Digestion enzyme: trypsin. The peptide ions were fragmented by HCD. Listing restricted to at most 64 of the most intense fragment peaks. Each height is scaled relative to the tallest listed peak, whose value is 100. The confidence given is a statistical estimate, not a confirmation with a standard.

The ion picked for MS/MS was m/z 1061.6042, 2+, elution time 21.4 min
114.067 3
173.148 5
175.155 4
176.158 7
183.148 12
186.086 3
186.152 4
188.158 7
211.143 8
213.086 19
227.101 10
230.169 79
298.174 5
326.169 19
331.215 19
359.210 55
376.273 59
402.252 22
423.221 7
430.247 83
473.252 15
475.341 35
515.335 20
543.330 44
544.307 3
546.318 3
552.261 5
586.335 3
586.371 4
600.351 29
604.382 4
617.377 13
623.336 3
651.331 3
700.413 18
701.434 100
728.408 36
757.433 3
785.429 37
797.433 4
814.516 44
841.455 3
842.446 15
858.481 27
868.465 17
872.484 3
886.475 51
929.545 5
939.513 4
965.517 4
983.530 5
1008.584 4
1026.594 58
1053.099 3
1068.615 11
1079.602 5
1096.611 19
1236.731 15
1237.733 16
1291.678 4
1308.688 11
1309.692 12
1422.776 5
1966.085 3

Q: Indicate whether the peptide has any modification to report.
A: Yes, it bears a TMT 6/10/11-plex tag on the N-terminus and a TMT 6/10/11-plex tag on K16.

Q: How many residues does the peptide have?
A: 16 residues in total.

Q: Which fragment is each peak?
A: 376.273 y1 +K[TMT6plex]; 475.341 y2 +V; 604.382 y3 +E; 701.434 y4 +P; 814.516 y5 +L; 929.545 y6 +D; 1026.594 y7 +P; 1236.731 y9 +PI; 359.210 b1 +[TMT6plex]-E; 430.247 b2 +A; 543.330 b3 +I; 600.351 b4 +G; 728.408 b5 +Q; 785.429 b6 +G; 886.475 b7 +T; 983.530 b8 +P; 1096.611 b9 +I; 1308.688 b11 +PD; 586.371 y3-H2O; 1008.584 y7-H2O; 868.465 b7-H2O; 965.517 b8-H2O; 331.215 a1; 402.252 a2; 515.335 a3; 700.413 a5; 757.433 a6; 858.481 a7; 1068.615 a9; 1053.099 prec-NH3 2+; 183.148 internal PI-CO; 186.086 internal GQ; 211.143 internal PI; 213.086 internal PD; 227.101 internal PE; 326.169 internal IPD; 423.221 internal PIPD; 552.261 internal PDLPE; 651.331 internal PDLPEV; 230.169 whole tag; 1237.733 y9 13C; 1309.692 b11 13C

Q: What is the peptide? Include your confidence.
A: [TMT6plex]-EAIGQGTPIPDLPEVK[TMT6plex]
Assignment confidence: confident, 99%
Not ruled out: n/a